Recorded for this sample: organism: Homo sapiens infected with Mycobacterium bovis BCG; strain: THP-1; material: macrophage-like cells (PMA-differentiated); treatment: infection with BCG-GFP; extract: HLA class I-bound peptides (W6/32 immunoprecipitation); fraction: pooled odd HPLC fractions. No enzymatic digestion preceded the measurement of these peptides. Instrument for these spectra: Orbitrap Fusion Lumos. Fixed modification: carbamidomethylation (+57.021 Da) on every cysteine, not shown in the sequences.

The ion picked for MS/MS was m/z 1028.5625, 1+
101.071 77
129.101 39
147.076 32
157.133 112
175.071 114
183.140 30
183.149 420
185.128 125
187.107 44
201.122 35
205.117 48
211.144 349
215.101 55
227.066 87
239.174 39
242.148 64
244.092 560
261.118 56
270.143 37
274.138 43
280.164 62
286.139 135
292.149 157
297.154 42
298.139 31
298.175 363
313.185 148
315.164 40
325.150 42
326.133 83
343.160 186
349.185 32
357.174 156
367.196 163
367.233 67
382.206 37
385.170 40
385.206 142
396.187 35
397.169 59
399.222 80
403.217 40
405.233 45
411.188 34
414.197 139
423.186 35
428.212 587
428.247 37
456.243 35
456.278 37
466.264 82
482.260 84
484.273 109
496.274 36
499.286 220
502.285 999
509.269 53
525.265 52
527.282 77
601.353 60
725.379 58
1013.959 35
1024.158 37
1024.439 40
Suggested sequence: ALQDVPLSSV (secure)
PTMs: none | Formula: C45H77N11O16 | Precursor mass error: +0.2 ppm | Cleavages seen: 7 of 9 | Order not shown by the fragments: A1-L2, S9-V10
Peak labels:
101.071	immonium Q
157.133	a2
185.128	b2
187.107	y2-H2O
205.117	y2
274.138	y3-H2O
280.164	internal PLS-H2O
292.149	y3
298.175	internal PLS
313.185	b3
343.160	internal QDV
357.174	internal LQD
385.206	internal PLSS
405.233	y4
428.212	b4
456.243	internal LQDV
484.273	y5-H2O
499.286	a5
502.285	y5
509.269	b5-H2O
527.282	b5
601.353	y6